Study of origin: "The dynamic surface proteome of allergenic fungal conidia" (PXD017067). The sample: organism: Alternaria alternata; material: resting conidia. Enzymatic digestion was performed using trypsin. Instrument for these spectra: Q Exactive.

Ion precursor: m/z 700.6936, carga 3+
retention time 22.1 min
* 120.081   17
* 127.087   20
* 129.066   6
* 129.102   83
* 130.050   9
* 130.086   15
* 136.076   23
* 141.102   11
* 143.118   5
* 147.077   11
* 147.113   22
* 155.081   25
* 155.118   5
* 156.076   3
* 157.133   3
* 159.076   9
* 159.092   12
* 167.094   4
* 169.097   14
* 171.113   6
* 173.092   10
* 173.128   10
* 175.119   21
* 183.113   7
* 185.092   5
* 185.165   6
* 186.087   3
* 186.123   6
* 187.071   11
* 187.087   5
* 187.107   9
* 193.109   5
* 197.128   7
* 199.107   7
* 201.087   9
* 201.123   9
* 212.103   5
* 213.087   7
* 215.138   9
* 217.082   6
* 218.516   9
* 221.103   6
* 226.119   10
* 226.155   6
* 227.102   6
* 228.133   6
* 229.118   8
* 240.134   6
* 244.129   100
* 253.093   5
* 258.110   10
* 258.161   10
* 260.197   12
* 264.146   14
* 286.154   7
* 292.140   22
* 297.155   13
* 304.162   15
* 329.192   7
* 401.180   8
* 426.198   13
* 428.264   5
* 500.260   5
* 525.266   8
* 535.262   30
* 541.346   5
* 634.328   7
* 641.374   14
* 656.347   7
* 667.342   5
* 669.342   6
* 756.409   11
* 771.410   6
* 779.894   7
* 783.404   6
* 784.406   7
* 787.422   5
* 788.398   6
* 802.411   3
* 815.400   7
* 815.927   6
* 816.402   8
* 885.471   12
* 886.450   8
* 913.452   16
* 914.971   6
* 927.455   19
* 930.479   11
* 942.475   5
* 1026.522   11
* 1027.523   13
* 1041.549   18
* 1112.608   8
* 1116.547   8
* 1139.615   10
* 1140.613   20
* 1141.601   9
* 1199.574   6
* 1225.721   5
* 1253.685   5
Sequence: VWDVRQEKPAQEVPGHPGA
Confidence in the match: 0.99
Calculated monoisotopic mass: 2099.0548 Da
Matched intensity: 30%
Protein match: Coronin (AA0117_g2364, A0A177E2P5)
Precursor neutral mass: 2099.059 Da
Peptide ends: one end was not made by the enzyme
Order taken from the database: V1-W2, V4-R5, P9-Q11, P14-H16, G18-A19
Fragment assignments:
  129.066 y2-H2O
  147.077 y2
  159.092 Imm-W
  226.119 y3-H2O
  244.129 y3
  258.161 a2
  286.154 b2
  292.140 internal PGH
  297.155 internal PAQ
  401.180 b3
  426.198 internal PAQE
  525.266 internal PAQEV
  535.262 y6
  634.328 y7
  656.347 b5
  669.342 b11 2+
  756.409 a6
  783.404 b13 2+
  784.406 b6
  913.452 b7
  1041.549 b8